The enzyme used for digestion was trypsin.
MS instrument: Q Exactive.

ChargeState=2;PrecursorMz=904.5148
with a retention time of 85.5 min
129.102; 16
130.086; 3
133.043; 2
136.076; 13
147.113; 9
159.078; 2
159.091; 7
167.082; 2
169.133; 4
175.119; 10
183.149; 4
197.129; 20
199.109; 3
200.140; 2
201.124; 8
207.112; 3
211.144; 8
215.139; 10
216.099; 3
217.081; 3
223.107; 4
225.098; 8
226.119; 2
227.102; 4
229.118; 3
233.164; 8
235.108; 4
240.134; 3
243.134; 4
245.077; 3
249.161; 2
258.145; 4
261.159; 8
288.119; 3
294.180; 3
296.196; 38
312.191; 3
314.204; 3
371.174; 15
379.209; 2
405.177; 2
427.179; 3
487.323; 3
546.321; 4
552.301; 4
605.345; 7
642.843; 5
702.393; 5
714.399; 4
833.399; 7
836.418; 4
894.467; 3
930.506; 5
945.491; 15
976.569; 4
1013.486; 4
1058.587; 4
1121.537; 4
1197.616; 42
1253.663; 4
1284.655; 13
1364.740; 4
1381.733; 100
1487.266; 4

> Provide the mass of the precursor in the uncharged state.
1807.015 Da, found by subtracting 1.00728 from the m/z and multiplying the difference by 2.

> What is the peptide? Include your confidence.
LTVLPPELGNLDLTGQK (confidence 0.99)

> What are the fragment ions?
147.113 = y1 | 546.321 = y5 | 945.491 = y9 | 1058.587 = y10 | 1284.655 = y12 | 642.843 = y12^2+ | 1381.733 = y13 | 215.139 = b2 | 314.204 = b3 | 129.102 = y1-H2O | 130.086 = y1-NH3 | 258.145 = y2-NH3 | 197.129 = b2-H2O | 296.196 = b3-H2O | 159.078 = internal TG | 183.149 = internal LP-CO | 199.109 = internal PE-CO | 201.124 = internal TV | 211.144 = internal LP | 227.102 = internal PE | 229.118 = internal LD | 243.134 = internal EL

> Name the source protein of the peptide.
Cubilin (JEQ12_004195, A0A836A572), residues 3778 to 3794; number of other genes with the same peptide: 1.

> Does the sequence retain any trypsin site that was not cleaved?
None present.

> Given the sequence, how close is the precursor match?
We calculate m/z 904.5118, so the error is +3.3 ppm.

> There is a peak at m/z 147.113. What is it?
That's y1 at m/z 147.113, in other words the last residue (K), charge 1+.